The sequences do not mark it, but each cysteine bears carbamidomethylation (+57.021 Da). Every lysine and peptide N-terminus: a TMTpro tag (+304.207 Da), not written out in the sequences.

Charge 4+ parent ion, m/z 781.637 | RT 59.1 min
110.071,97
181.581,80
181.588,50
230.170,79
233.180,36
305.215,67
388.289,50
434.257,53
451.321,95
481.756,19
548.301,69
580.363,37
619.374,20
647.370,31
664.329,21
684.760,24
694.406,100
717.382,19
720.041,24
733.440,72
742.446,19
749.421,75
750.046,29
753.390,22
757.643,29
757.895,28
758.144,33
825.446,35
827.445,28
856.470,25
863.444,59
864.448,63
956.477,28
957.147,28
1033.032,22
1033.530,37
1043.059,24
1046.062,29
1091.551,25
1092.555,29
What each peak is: {"y1": 451.321, "y2": 580.363, "y3": 694.406, "y4": 825.446, "y5^2": 481.756, "b1": 434.257, "b2": 548.301, "b3": 647.370, "b5": 863.444, "b7": 1091.551, "a3": 619.374, "imm. H": 110.071, "intact tag": 305.215, "b5 iso1": 864.448, "b7 iso1": 1092.555}
Likeliest peptide: ENVTDIDADKGS[+79.9663]NNHMNEK
Estimated confidence: 98%
PTMs: phosphorylation on S12
Monoisotopic mass: 3122.5161 Da
Matched intensity: 47%
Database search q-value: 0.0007
From protein: Uncharacterized protein (PF3D7_1124300, Q8IIC0)
Precursor neutral mass: 3122.519 Da

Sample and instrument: Species of origin: Plasmodium falciparum 3D7. Saponin-lysed schizonts, urea extraction, LysC/trypsin digestion, TMTpro 18-plex labelling, SMOAC (TiO2 and Fe-NTA) phosphopeptide enrichment, high-pH reversed-phase fractionation; nanoLC on 50 cm EASY-Spray column, Orbitrap DDA with HCD MS2 and SPS MS3. Experimental condition: strain: 3D7; material: schizonts; treatment: compound 2 for 2 h then washout for 15 min; extract: phosphopeptides (SMOAC TiO2 and Fe-NTA), high pH reversed-phase fraction; tmt mix: PKG-GFP control, pkg T695A and pkg T695E lines (rapamycin treated), 3 biological x 2 technical replicates; fraction: 4. Proteins were cut into peptides with trypsin. Fragmentation: HCD; instrument: Orbitrap Eclipse.